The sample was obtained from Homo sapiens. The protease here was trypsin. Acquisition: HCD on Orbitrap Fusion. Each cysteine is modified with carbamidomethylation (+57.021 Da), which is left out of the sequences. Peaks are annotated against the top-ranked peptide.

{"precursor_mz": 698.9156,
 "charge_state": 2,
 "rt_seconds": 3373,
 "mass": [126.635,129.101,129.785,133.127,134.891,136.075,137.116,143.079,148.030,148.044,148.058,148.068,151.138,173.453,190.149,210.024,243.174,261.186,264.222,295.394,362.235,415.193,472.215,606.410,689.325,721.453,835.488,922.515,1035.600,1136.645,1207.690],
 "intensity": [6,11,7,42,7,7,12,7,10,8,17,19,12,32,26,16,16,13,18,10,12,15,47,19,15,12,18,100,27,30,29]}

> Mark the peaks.
151.138  y1 +K[Label:2H(4)]
264.222  y2 +L
606.410  y6
835.488  y8 +ND
922.515  y9 +S
1035.600  y10 +I
1136.645  y11 +T
1207.690  y12 +A
190.149  b2 +GK[Label:2H(4)]
261.186  b3 +A
362.235  b4 +T
133.127  y1-H2O
243.174  b3-H2O

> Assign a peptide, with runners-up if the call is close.
GK[Label:2H(4)]ATISNDGATILK[Label:2H(4)]
Est. probability: 99%

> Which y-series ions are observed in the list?
y1, y2, y6, y8, y9, y10, y11 and y12.

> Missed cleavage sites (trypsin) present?
Count: 0.

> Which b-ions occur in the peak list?
b2, b3 and b4.